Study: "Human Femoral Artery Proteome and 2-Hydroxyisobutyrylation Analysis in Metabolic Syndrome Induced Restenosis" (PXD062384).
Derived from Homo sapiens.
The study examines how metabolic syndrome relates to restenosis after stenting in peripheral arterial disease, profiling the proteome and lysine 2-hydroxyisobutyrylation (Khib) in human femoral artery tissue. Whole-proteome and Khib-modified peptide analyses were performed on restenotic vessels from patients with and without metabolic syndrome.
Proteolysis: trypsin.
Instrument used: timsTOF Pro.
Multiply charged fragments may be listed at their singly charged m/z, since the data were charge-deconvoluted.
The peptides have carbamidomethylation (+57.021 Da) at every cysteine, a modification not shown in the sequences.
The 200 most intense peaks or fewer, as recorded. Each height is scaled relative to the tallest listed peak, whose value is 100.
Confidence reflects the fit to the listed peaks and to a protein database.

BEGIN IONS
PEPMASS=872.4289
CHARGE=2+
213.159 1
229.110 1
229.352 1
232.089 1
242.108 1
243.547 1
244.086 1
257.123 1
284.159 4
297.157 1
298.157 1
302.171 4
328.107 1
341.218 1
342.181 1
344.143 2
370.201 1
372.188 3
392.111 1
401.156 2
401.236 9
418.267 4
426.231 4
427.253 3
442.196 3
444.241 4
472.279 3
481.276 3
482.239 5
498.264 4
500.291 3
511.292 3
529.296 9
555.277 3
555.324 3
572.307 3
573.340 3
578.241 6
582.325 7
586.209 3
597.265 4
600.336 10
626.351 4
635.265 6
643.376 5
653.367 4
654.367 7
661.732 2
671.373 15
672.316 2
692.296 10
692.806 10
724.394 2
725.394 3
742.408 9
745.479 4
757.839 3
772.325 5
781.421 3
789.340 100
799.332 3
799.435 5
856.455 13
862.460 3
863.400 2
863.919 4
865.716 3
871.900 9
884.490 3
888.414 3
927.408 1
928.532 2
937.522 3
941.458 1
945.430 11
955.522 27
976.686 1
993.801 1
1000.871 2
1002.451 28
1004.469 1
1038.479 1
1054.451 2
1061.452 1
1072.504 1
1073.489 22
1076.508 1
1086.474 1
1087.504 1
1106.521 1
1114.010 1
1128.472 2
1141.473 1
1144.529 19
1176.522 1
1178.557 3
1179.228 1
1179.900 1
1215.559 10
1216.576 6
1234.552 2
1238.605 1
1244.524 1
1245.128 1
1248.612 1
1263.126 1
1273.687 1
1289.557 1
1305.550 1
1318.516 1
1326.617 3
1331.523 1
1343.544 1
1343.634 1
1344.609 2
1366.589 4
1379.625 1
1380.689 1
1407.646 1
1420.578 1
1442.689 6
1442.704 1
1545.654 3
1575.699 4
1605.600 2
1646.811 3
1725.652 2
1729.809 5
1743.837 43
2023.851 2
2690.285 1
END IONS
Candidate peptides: none found
Precursor neutral mass: 1742.843 Da